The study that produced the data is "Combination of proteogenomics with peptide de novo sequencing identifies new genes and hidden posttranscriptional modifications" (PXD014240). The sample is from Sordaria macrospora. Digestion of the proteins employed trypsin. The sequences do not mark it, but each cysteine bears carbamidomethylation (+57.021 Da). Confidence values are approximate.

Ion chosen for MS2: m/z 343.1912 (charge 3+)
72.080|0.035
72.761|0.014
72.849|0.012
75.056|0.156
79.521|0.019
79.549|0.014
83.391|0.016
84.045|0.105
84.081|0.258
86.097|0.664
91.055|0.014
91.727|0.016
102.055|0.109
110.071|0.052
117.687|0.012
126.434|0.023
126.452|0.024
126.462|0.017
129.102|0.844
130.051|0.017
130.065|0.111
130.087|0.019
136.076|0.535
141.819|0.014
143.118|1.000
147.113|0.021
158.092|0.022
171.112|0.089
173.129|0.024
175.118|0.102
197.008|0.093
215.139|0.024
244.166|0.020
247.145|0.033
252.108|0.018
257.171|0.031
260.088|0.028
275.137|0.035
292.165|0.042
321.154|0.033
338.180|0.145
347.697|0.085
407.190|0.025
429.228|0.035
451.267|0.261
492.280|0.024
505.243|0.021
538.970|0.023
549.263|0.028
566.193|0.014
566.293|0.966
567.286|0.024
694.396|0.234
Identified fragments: 175.12 (y1), 338.18 (y2), 451.27 (y3), 566.29 (y4), 694.40 (y5), 347.70 (y5++), 429.23 (y6++), 171.11 (b2), 158.09 (y1-NH3), 79.55 (y1-NH3++), 321.15 (y2-NH3), 549.26 (y4-NH3), 275.14 (y4-NH3++), 143.12 (a2), 292.17 (internal YK), 407.19 (internal YKD), 84.08 (immonium K-NH3), 86.10 (immonium L/I), 136.08 (immonium Y)
Peptide: GIYKDLYR (99%)
Modifications: none; Calculated mass: 1026.5498 Da; Matched intensity: 69%; From protein: Glycogen debranching enzyme (SMACR_01428, A0A8S8ZXT7); Taxon: Sordaria macrospora; Observed mass: 1026.552 Da